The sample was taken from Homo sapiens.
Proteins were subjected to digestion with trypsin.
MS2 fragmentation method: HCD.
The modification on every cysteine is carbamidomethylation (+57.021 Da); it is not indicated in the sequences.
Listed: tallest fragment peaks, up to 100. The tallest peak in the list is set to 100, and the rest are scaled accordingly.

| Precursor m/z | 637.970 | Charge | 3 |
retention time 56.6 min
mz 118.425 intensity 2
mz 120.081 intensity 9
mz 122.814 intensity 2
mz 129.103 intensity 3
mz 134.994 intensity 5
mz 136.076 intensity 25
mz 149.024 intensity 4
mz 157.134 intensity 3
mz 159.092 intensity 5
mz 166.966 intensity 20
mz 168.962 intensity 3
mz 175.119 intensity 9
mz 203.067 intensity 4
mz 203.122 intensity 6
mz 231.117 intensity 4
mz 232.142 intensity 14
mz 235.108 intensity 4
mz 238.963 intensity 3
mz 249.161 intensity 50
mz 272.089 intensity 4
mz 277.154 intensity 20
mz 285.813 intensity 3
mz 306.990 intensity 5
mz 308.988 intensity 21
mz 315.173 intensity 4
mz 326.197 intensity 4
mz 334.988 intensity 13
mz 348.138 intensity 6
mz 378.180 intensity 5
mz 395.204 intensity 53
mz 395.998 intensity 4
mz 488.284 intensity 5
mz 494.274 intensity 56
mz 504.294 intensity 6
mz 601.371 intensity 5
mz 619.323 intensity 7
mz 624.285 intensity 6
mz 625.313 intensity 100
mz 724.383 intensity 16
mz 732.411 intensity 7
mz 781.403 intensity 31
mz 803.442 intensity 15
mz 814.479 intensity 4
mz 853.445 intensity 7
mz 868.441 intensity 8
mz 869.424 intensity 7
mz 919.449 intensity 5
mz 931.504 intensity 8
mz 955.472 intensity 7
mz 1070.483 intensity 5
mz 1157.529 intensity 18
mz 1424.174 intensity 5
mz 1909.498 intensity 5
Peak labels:
- 175.119: y1
- 232.142: y2
- 395.204: y3
- 494.274: y4
- 625.313: y5
- 724.383: y6
- 781.403: y7
- 868.441: y8
- 955.472: y9
- 1157.529: y11
- 277.154: b2
- 378.180: y3-17
- 624.285: b5-18
- 249.161: a2
- 203.067: int. SD
- 203.122: int. VM-28
- 231.117: int. VM
- 235.108: int. FS
- 120.081: immonium F
- 136.076: immonium Y
Plausible peptides:
#1 YIFSMISDSSGVMVYGR | 99%
PTMs: none
Elemental formula: C85H130N20O26S2
Theoretical neutral mass: 1910.8907 Da
Matched intensity: 68%
Protein's organism: Homo sapiens
Measured neutral mass: 1910.888 Da
Stretches of unproven order: Y1-I2, F3-I6, S7-D8